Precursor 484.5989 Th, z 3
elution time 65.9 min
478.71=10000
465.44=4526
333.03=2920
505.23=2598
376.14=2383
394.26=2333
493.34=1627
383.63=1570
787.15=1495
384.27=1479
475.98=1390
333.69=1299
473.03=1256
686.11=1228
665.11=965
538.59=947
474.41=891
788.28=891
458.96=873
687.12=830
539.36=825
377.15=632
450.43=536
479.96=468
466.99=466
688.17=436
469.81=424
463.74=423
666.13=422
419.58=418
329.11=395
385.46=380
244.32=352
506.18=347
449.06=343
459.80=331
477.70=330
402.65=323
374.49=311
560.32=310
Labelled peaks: 376.14: y1 +K(tmt), 505.23: y2 +E, 665.11: y3 +C(cam), 333.03: y3++, 383.63: y4++ +T, 329.11: b1 +(tmt)-V, 686.11: b4 +DEL, 787.15: b5 +T, 394.26: b5++, 474.41: b6++ +C(cam), 538.59: b7++ +E, 465.44: b6-H2O++, 478.71: precursor-H2O+++, 377.15: y1 iso1, 506.18: y2 iso1, 666.13: y3 iso1, 788.28: b5 iso1
What it could be: {"(tmt)-VDELTC(cam)EK(tmt)": "98%"}
Modified residues: a TMT 6/10/11-plex tag on the N-terminus, carbamidomethylation on C6 and a TMT 6/10/11-plex tag on K8 | Molecular formula: C56[13C]8H108N12[15N]2O21S | Monoisotopic mass: 1450.7743 Da | Matched intensity: 69% | Backbone bonds with an ion: 5 of 7 | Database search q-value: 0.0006

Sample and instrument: Organism: Mus musculus. Lysates acetone precipitated, reduced, alkylated, trypsin digested, TMT labelled and mixed, high pH reversed-phase fractionated into 24 concatenated fractions; nanoLC C18 on Orbitrap Fusion Lumos in SPS-MS3 mode. Protease used: trypsin. Spectra were acquired by CID fragmentation. Low-resolution MS/MS; allow 0.5 m/z on fragment masses.